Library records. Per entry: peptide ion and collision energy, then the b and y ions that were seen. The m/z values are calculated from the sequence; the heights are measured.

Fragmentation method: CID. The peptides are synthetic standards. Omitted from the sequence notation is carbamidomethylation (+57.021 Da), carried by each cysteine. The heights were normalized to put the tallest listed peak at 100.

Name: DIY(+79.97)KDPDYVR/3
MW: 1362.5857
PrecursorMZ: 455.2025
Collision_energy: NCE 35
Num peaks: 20
175.1190 3 y1+
229.1183 10 b2+
274.1874 6 y2+
325.1689 11 y5++
358.1385 2 b5++
382.6823 4 y6++
406.6649 10 b6++
437.2507 19 y3+
446.7298 12 y7++
464.1784 1 b7++
472.1479 1 b3+
545.7101 2 b8++
552.2776 2 y4+
568.2446 100 y8++
595.2443 1 b9++
600.2429 1 b4+
624.7867 2 y9++
649.3304 4 y5+
715.2698 3 b5+
764.3574 2 y6+

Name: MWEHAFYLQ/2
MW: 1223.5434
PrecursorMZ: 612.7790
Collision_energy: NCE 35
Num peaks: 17
260.1605 21 y2+
318.1271 3 b2+
328.1365 4 b5++
423.2238 19 y3+
454.2191 1 y7++
483.2024 13 b7++
539.7444 40 b8++
547.2587 12 y8++
570.2922 5 y4+
584.2286 10 b4+
641.3293 2 y5+
655.2657 5 b5+
802.3341 52 b6+
907.4308 6 y7+
965.3975 100 b7+
1078.4814 89 b8+
1093.5101 3 y8+

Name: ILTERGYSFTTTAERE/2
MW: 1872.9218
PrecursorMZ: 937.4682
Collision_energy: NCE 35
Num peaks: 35
304.1616 12 y2+
328.2231 2 b3+
433.2041 3 y3+
477.7300 1 y8++
504.2412 6 y4+
521.2460 1 y9++
534.2797 1 b9++
584.8035 1 b10++
602.7776 3 y10++
605.2889 10 y5+
613.3668 19 b5+
631.2884 2 y11++
635.3273 3 b11++
670.3882 6 b6+
706.3366 12 y6+
709.3389 80 y12++
721.3698 4 b13++
773.8602 8 y13++
785.8910 1 b14++
807.3843 25 y7+
824.3841 15 y14++
833.4516 11 b7+
863.9416 100 b15++
880.9261 9 y15++
920.4836 36 b8+
954.4527 12 y8+
1041.4847 22 y9+
1067.5520 16 b9+
1168.5997 14 b10+
1204.5481 10 y10+
1261.5696 49 y11+
1269.6473 7 b11+
1370.6951 7 b12+
1441.7322 7 b13+
1570.7748 22 b14+

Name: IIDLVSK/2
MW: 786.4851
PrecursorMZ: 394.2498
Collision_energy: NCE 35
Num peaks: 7
227.1754 26 b2+
234.1448 2 y2+
333.2133 2 y3+
342.2024 3 b3+
446.2973 3 y4+
561.3243 100 y5+
674.4083 14 y6+

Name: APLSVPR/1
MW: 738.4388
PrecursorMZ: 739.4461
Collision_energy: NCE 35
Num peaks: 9
272.1717 95 y2+
282.1812 19 b3+
369.2133 36 b4+
371.2401 26 y3+
458.2722 100 y4+
468.2816 68 b5+
565.3344 14 b6+
571.3562 76 y5+
668.4090 18 y6+

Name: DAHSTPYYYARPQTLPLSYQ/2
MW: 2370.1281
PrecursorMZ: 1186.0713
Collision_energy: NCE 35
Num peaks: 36
397.1718 1 y3+
411.1623 5 b4+
512.2100 12 b5+
607.3086 56 y5+
720.3926 6 y6+
772.3260 4 b7+
775.8548 1 b13++
821.4404 1 y7+
826.3786 2 b14++
882.9207 13 b15++
930.4700 3 y15++
931.4470 6 b16++
935.3893 13 b8+
980.9938 2 y16++
987.9891 30 b17++
1024.5098 2 y17++
1031.5051 22 b18++
1046.5516 35 y9+
1093.0393 58 y18++
1098.4528 15 b9+
1113.0367 26 b19++
1128.5579 29 y19++
1169.4899 15 b10+
1202.6528 25 y10+
1273.6899 27 y11+
1325.5909 46 b11+
1436.7533 35 y12+
1550.7023 10 b13+
1599.8165 18 y13+
1651.7500 8 b14+
1762.8799 4 y14+
1764.8340 83 b15+
1859.9326 100 y15+
1861.8867 5 b16+
1960.9803 17 y16+
1974.9708 2 b17+